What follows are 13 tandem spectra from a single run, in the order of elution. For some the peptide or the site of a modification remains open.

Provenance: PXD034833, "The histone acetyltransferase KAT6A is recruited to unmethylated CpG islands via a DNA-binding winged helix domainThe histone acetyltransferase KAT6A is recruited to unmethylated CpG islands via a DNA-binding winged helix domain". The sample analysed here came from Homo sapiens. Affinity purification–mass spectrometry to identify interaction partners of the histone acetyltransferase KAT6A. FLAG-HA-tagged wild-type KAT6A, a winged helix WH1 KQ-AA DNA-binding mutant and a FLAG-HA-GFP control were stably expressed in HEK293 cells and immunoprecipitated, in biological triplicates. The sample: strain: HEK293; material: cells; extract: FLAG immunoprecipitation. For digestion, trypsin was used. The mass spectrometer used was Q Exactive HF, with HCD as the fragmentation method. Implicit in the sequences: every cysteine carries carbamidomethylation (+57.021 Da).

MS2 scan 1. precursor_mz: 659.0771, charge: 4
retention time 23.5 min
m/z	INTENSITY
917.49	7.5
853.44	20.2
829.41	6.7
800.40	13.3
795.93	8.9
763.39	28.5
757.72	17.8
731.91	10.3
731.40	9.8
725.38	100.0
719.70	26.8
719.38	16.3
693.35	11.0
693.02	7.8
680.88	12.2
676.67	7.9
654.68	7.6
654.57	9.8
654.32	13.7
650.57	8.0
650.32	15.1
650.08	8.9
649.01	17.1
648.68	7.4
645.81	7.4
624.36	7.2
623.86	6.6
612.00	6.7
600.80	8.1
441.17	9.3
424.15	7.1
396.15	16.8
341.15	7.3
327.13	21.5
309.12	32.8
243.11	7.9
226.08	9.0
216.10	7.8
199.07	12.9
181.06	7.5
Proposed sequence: no confident match

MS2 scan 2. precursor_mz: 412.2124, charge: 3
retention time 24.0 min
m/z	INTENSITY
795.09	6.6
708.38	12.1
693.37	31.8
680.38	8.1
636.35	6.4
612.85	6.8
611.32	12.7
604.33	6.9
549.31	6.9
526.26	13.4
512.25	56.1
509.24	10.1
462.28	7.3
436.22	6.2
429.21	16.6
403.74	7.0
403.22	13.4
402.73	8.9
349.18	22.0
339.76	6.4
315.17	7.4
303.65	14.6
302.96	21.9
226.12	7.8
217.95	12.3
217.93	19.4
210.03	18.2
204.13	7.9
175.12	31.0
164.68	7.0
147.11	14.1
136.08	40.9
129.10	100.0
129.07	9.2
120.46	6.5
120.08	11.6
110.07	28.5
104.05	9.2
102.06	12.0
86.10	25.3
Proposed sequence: GEKNPPVYSSR as its M+1 isotope (confident)
Molecular formula: C53H84N16O18 | Calculated monoisotopic mass: 1232.6149 Da | Explained intensity: 37% | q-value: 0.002 | Protein's organism: Homo sapiens
Annotated peaks: {"imm E": 102.06, "imm Y": 136.08, "y1": 175.12, "b6-NH3²⁺": 303.65, "b3": 315.17, "y3": 349.18, "y7²⁺": 403.22, "b4": 429.21, "b5-NH3": 509.24, "y4": 512.25, "b5": 526.26, "y5": 611.32}

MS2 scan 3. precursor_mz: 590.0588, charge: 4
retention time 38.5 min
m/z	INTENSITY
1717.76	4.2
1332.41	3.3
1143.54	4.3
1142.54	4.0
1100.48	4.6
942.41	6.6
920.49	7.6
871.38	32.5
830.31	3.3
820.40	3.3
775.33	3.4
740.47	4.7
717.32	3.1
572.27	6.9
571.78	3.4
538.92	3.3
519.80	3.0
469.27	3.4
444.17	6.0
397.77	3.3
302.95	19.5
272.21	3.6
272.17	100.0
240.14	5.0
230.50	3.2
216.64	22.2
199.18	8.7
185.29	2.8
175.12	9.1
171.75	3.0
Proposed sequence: ILKTVNATGSSAAPGSSDKPSDPR as its M+1 isotope (tentative)
Annotated peaks: {"y1": 175.12, "a2": 199.18, "internal AAP": 240.14, "y2": 272.17, "internal PGSSD": 444.17, "y11²⁺": 571.78, "internal PGSSDK": 572.27, "b7": 740.47, "y11": 1142.54, "y11 isotope": 1143.54}

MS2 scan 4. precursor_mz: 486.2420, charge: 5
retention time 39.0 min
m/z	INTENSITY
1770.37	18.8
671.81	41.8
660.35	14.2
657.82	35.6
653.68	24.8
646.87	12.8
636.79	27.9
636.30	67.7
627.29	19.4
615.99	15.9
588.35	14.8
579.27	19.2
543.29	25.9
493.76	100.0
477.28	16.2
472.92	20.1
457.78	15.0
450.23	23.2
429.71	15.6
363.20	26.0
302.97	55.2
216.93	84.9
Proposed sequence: Q[Deamidated]RPSEERICNAVSSSHGLDRK (fairly confident)
Molecular formula: C97H163N35O36S | Calculated monoisotopic mass: 2426.1721 Da | Explained intensity: 49% | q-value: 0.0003 | Protein's organism: Homo sapiens
Annotated peaks: {"y6²⁺": 363.20, "y8²⁺": 450.23, "y9²⁺": 493.76, "y10²⁺": 543.29, "b9²⁺": 579.27, "y5": 588.35, "b10-H2O²⁺": 627.29, "b10²⁺": 636.30, "b11²⁺": 671.81}

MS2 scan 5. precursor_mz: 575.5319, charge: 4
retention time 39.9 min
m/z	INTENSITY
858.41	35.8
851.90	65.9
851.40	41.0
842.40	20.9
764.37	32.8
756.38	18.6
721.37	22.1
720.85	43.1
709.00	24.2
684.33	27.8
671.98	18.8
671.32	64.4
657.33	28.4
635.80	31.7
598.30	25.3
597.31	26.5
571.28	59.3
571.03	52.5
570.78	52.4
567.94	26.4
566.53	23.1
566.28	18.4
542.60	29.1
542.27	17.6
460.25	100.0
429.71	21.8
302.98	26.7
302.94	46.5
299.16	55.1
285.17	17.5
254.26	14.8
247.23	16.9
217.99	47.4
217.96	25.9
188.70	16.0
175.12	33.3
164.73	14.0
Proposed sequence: QRPSEERICNAVSSSHGLDR as its M+1 isotope (confident)
Molecular formula: C91H152N34O34S | Calculated monoisotopic mass: 2297.0931 Da | Explained intensity: 69% | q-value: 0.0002 | Protein's organism: Homo sapiens
Annotated peaks: {"y1": 175.12, "b2": 285.17, "y5²⁺": 299.16, "y8²⁺": 429.71, "y4": 460.25, "b15³⁺": 567.94, "precursor-H2O⁴⁺": 570.78, "precursor-NH3⁴⁺": 571.03, "precursor-NH3⁴⁺ isotope": 571.28, "y5": 597.31, "b5": 598.30, "b10²⁺": 635.80, "b11²⁺": 671.32, "y18³⁺": 671.98, "y6": 684.33, "b12²⁺": 720.85, "b13²⁺": 764.37, "b15-H2O²⁺": 842.40, "b15²⁺": 851.40, "b15²⁺ isotope": 851.90, "y8": 858.41}

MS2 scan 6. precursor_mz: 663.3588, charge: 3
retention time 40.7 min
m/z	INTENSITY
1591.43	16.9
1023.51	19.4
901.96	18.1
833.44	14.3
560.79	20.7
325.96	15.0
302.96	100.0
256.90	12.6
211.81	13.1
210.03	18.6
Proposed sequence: GKLGGPKETPPN[Deamidated]GNLSPAPR (tentative); alternatively GKLGGPKETPPNGN[Deamidated]LSPAPR (doubtful)
Positional isomers that this scan does not fully resolve.
Annotated peaks, assuming the first: {"y11²⁺": 560.79, "y18²⁺": 901.96, "y10": 1023.51}

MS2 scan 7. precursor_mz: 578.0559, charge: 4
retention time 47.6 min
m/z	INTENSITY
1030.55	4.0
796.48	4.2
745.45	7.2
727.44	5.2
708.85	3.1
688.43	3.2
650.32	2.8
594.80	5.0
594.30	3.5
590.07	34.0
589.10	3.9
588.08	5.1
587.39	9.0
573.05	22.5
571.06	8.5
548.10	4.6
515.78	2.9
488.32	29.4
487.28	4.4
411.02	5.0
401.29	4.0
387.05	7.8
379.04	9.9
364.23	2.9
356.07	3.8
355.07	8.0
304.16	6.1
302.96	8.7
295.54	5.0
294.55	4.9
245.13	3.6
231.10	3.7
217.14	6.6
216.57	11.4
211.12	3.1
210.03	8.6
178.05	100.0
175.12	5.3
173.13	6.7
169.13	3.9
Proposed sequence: KSVSDKQSAVTESSEGTVSLLR as its M+1 isotope (fairly confident)
Molecular formula: C95H166N28O38 | Calculated monoisotopic mass: 2307.1918 Da | Explained intensity: 20% | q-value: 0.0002 | Protein's organism: Homo sapiens
Annotated peaks: {"y1": 175.12, "y7-H2O²⁺": 364.23, "y3": 401.29, "y4": 488.32, "b10²⁺": 515.78, "y5": 587.39, "y6": 688.43, "b14-H2O²⁺": 708.85, "y7-H2O": 727.44, "y7": 745.45, "b10": 1030.55}

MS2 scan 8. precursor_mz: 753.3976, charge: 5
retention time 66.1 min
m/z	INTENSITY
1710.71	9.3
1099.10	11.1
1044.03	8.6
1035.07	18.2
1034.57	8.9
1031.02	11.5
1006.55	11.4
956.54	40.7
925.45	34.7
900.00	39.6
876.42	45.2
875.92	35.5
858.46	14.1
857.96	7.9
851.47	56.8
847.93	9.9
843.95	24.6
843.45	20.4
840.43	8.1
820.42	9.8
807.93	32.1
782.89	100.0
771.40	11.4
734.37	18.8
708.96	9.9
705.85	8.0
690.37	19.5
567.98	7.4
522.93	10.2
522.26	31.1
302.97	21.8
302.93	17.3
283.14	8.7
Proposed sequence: RKPDGTTTLGLLHPVDPIVGEPGYCPVRLGMTTGR as its M+2 isotope (fairly confident)
Molecular formula: C164H270N48O49S2 | Calculated monoisotopic mass: 3759.9553 Da | Explained intensity: 65% | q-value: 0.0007 | Protein's organism: Homo sapiens
Annotated peaks: {"y5²⁺": 283.14, "y14³⁺": 522.26, "b16³⁺": 567.98, "y12²⁺": 705.85, "y13²⁺": 734.37, "y14²⁺": 782.89, "b8-NH3": 840.43, "b16²⁺": 851.47, "y16²⁺": 875.92, "y16²⁺ isotope": 876.42, "b17²⁺": 900.00, "y17²⁺": 925.45, "b18²⁺": 956.54, "b20²⁺": 1034.57, "b20²⁺ isotope": 1035.07, "b21²⁺": 1099.10}

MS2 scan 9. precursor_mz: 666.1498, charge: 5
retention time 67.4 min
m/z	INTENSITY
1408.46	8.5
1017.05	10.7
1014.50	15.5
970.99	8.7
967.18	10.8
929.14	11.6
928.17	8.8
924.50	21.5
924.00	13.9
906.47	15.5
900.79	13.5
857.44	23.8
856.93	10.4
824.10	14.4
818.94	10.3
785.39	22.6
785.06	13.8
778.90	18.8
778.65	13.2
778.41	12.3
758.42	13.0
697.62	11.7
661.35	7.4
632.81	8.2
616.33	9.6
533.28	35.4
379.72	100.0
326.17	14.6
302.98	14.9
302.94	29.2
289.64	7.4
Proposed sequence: TLPDLSEVGPFHGQPLGPGLRPGEDPKGPFGR as its M+2 isotope (tentative)
Annotated peaks: {"internal LPD": 326.17, "y7²⁺": 379.72, "y5": 533.28, "y18³⁺": 616.33, "y7": 758.42, "y16²⁺": 818.94, "y24³⁺": 824.10, "y18²⁺": 924.00, "y18²⁺ isotope": 924.50, "y27³⁺": 929.14}

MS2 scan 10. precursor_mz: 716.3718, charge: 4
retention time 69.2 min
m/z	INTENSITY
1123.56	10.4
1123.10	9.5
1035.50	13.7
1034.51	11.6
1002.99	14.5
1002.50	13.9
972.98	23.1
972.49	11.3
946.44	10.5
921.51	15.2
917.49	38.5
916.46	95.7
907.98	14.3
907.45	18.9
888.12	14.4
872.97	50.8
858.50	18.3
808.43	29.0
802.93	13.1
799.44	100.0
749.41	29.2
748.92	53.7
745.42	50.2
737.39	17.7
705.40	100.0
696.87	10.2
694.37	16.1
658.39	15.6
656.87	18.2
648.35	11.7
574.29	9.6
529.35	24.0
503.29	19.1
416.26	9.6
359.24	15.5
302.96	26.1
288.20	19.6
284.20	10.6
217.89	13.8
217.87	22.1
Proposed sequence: ISTSDILSEKKLGEDEEELSELQLR as its M+1 isotope (fairly confident)
Molecular formula: C121H205N31O48 | Calculated monoisotopic mass: 2860.4553 Da | Explained intensity: 16% | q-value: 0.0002 | Protein's organism: Homo sapiens
Annotated peaks: {"y2": 288.20, "y3": 416.26, "y4": 529.35, "y5": 658.39, "y6": 745.42, "y7": 858.50, "b18²⁺": 1002.50, "y19²⁺": 1123.10}

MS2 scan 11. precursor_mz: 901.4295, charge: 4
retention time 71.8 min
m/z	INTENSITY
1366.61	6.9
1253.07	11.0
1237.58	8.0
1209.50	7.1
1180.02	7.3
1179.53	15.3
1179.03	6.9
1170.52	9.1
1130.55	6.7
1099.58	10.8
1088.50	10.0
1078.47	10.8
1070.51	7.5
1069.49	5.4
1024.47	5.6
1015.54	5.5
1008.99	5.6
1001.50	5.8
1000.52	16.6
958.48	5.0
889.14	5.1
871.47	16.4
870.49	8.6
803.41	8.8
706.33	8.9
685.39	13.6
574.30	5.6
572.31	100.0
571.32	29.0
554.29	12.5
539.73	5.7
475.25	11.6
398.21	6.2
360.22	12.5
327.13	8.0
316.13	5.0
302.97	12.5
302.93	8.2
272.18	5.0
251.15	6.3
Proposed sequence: MSMKEVDEQMLNVQNKNSSYFVEWIPN[Deamidated]NVK (fairly confident); alternatively MSMKEVDEQMLNVQNKNSSYFVEWIPNN[Deamidated]VK (doubtful)
Positional isomers that this scan does not fully resolve.
Molecular formula: C157H244N40O51S3 | Calculated monoisotopic mass: 3601.6891 Da | Explained intensity: 60% | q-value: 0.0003
Annotated peaks, assuming the first: {"internal EW": 316.13, "internal PN[Deamidated]N": 327.13, "y3": 360.22, "y4": 475.25, "b9²⁺": 539.73, "y5": 572.31, "y6": 685.39, "b6": 706.33, "y7": 871.47, "y8": 1000.52, "b9": 1078.47, "b19-H2O²⁺": 1088.50, "y9": 1099.58, "b20-NH3²⁺": 1170.52, "b20²⁺": 1179.03, "b20²⁺ isotope": 1179.53, "b10": 1209.50, "b23²⁺": 1366.61}

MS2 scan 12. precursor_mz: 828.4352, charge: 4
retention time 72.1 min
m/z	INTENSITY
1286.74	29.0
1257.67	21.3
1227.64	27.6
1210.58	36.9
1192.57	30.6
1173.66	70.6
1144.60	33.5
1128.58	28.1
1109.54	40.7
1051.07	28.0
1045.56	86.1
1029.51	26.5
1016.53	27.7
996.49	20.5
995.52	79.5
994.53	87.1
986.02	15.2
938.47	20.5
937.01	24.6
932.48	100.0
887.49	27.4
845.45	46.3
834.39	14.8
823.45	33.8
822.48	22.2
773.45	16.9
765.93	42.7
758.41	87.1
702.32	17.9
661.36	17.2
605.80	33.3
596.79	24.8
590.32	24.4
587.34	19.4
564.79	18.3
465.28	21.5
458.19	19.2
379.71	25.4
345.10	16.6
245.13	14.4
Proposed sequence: IITHPNFN[Deamidated]GNTLDNDIMLIKLSSPATLNSR (fairly confident)
Molecular formula: C144H236N40O47S | Calculated monoisotopic mass: 3309.7027 Da | Explained intensity: 75% | Protein's organism: Sus scrofa
Annotated peaks: {"internal IM": 245.13, "internal DND": 345.10, "y7²⁺": 379.71, "internal LDND": 458.19, "b4": 465.28, "y11²⁺": 587.34, "y5": 590.32, "b11-H2O²⁺": 596.79, "b11²⁺": 605.80, "y6": 661.36, "y7": 758.41, "y14²⁺": 765.93, "y15²⁺": 822.48, "b7": 823.45, "b15²⁺": 834.39, "y8": 845.45, "y9": 932.48, "y17²⁺": 937.01, "b8": 938.47, "y18-NH3²⁺": 986.02, "y18²⁺": 994.53, "y10": 1045.56, "y19²⁺": 1051.07, "b10": 1109.54, "y11": 1173.66, "b11-H2O": 1192.57, "b11": 1210.58, "y12": 1286.74}

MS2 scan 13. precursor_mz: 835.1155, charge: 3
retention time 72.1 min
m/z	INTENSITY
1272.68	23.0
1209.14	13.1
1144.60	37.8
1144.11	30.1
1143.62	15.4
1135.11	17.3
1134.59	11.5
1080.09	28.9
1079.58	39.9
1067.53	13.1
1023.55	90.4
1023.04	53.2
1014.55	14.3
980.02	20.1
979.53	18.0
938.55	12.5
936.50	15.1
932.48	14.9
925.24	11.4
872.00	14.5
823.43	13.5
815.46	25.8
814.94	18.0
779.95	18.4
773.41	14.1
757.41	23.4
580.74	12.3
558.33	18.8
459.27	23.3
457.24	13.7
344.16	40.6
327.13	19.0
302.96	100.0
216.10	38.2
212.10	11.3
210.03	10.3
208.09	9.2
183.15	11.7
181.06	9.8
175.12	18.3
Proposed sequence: SQQLSSELDKLSQELEKVGLNR as its M+2 isotope (fairly confident)
Molecular formula: C105H181N31O39 | Calculated monoisotopic mass: 2500.3133 Da | Explained intensity: 55% | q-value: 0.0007 | Protein's organism: Homo sapiens
Annotated peaks: {"y1": 175.12, "b2": 216.10, "b3-NH3": 327.13, "b3": 344.16, "b4": 457.24, "y4": 459.27, "y5": 558.33, "y14²⁺": 814.94, "y7": 815.46, "y17²⁺": 979.53, "y18-NH3²⁺": 1014.55, "y18²⁺": 1023.04, "y18²⁺ isotope": 1023.55, "y19²⁺": 1079.58, "y20-NH3²⁺": 1135.11, "y20²⁺": 1143.62, "y20²⁺ isotope": 1144.11, "y11": 1272.68}